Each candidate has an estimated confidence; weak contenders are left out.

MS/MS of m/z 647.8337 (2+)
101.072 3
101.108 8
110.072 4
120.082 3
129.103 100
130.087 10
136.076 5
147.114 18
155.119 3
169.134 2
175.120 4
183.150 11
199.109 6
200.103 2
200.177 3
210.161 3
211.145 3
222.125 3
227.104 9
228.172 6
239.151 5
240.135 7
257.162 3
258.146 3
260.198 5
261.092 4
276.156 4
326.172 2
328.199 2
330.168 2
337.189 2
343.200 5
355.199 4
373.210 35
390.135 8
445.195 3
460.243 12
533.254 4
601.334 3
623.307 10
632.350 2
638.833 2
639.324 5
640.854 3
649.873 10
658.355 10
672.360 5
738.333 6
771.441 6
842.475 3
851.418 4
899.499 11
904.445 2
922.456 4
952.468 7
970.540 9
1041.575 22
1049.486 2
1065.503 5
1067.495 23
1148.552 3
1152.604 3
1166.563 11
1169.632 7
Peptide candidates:
  KVDTLDYSPEK [99%]
Elemental formula: C57H91N13O21
Theoretical neutral mass: 1293.6452 Da
Precursor error: +5.9 ppm
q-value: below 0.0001
Organism: Candida albicans
Measured neutral mass: 1293.653 Da
Order taken from the database: none
Labelled peaks:
101.11 a1
129.10 y1-H2O
130.09 y1-NH3
136.08 immonium Y
147.11 y1
199.11 internal-PE-CO
200.18 a2
210.16 b2-H2O
211.15 b2-NH3
227.10 internal-PE
228.17 b2
258.15 y2-H2O
276.16 y2
326.17 b3-NH3
330.17 internal-DTL
343.20 b3
355.20 y3-H2O
373.21 y3
445.20 internal-DTLD
460.24 y4
623.31 y5
638.83 precursor-H2O++
639.32 precursor-NH3++
672.36 b6
738.33 y6
851.42 y7
904.45 b8-H2O
922.46 b8
952.47 y8
1049.49 y9-H2O
1067.50 y9
1148.55 b10
1166.56 y10

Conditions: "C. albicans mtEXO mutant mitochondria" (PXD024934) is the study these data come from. Sample species: Candida albicans. The sample: material: isolated mitochondria; extract: FASP trypsin digest. Digestion of the proteins employed trypsin. Acquired on LTQ Orbitrap Elite with HCD.